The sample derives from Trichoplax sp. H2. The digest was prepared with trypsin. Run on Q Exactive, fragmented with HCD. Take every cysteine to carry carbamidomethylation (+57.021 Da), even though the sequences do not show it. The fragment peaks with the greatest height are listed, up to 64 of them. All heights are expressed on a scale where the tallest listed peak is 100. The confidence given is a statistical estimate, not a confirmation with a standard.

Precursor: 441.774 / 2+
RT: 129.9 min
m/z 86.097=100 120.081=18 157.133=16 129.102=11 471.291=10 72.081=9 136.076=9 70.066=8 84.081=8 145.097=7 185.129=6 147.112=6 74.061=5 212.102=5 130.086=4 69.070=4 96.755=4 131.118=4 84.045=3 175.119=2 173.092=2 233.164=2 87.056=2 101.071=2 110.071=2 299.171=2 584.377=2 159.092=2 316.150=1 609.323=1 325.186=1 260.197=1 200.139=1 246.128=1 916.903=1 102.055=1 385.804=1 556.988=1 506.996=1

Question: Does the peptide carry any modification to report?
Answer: None.

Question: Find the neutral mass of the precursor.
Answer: The m/z less the proton mass (1.00728), all multiplied by 2, is 881.533 Da.

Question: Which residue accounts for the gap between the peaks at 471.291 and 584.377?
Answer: The two peaks differ by 113.086; this matches leucine or isoleucine (L/I), residue mass 113.084.

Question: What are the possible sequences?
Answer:
1. IANLPNIK (very high)

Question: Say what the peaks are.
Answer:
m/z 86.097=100 [imm(L/I)] 120.081=18 [unassigned] 157.133=16 [a2] 129.102=11 [y1-H2O] 471.291=10 [y4] 72.081=9 [unassigned] 136.076=9 [unassigned] 70.066=8 [imm(P)] 84.081=8 [imm(K-NH3)] 145.097=7 [unassigned] 185.129=6 [b2] 147.112=6 [y1] 74.061=5 [unassigned] 212.102=5 [PN internal] 130.086=4 [y1-NH3] 69.070=4 [unassigned] 96.755=4 [unassigned] 131.118=4 [unassigned] 84.045=3 [unassigned] 175.119=2 [unassigned] 173.092=2 [unassigned] 233.164=2 [unassigned] 87.056=2 [imm(N)] 101.071=2 [unassigned] 110.071=2 [unassigned] 299.171=2 [b3] 584.377=2 [y5] 159.092=2 [unassigned] 316.150=1 [unassigned] 609.323=1 [unassigned] 325.186=1 [NLP internal] 260.197=1 [y2] 200.139=1 [unassigned] 246.128=1 [unassigned] 916.903=1 [unassigned] 102.055=1 [unassigned] 385.804=1 [unassigned] 556.988=1 [unassigned] 506.996=1 [unassigned]

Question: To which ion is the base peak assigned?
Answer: Ion imm(L/I) is the peak at m/z 86.097: the immonium ion of leucine or isoleucine.

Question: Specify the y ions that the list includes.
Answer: y1, y2, y4 and y5.